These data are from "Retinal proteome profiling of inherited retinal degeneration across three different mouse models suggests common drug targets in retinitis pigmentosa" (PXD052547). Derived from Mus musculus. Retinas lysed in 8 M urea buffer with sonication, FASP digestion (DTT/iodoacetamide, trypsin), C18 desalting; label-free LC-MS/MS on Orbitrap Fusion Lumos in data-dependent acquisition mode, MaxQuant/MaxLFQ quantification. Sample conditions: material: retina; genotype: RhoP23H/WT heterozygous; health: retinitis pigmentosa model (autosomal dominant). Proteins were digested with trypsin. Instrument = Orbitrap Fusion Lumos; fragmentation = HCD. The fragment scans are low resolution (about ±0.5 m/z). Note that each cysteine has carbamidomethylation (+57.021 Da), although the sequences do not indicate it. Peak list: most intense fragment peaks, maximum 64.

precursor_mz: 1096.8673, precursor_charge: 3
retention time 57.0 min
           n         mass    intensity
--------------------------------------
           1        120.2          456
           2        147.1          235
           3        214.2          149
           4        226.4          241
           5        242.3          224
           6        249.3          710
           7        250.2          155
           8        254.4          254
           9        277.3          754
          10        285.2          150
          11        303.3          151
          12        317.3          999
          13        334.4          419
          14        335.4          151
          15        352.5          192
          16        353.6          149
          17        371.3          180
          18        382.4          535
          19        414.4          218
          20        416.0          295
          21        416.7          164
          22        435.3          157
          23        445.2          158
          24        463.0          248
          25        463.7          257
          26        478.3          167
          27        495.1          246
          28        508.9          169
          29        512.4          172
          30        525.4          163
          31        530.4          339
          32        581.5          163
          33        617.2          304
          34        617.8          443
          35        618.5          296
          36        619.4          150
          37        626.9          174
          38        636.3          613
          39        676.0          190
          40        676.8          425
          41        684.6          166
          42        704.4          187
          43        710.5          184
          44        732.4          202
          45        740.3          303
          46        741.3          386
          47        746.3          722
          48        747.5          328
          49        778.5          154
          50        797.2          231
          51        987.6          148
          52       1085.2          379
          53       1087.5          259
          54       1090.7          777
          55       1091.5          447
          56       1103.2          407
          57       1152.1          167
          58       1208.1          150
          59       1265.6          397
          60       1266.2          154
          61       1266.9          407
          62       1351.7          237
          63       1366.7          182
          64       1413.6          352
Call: FEGEPATHTQPGVQLQSNTYDLQESNVGLK picked at isotope +1 (0.75); alternatively FEGEPATHTQPGVQLQSN[Deamidated]TYDLQESNVGLK (0.05)
From protein: Septin-6 (Septin6, Q9R1T4)
Protein's organism: Mus musculus
Observed mass: 3287.580 Da (M+1 peak)
Assignments (first sequence):
* 147.1 = y1
* 317.3 = y3
* 530.4 = y5
* 617.2 = y6
* 746.3 = y7
* 987.6 = y9
* 1265.6 = y11
* 1366.7 = y12
* 741.3 = y13^2
* 1413.6 = y26^2
* 277.3 = b2
* 334.4 = b3
* 732.4 = b7
* 626.9 = b12^2
* 1351.7 = b13
* 676.8 = b13^2
* 740.3 = b14^2
* 797.2 = b15^2
* 242.3 = y2-18
* 512.4 = y5-18
* 445.2 = b4-18
* 249.3 = a2
* 704.4 = a7
* 435.3 = b8^2 or a4
* 1090.7 = precursor-18^3
* 120.2 = F immonium
* 747.5 = y7 13C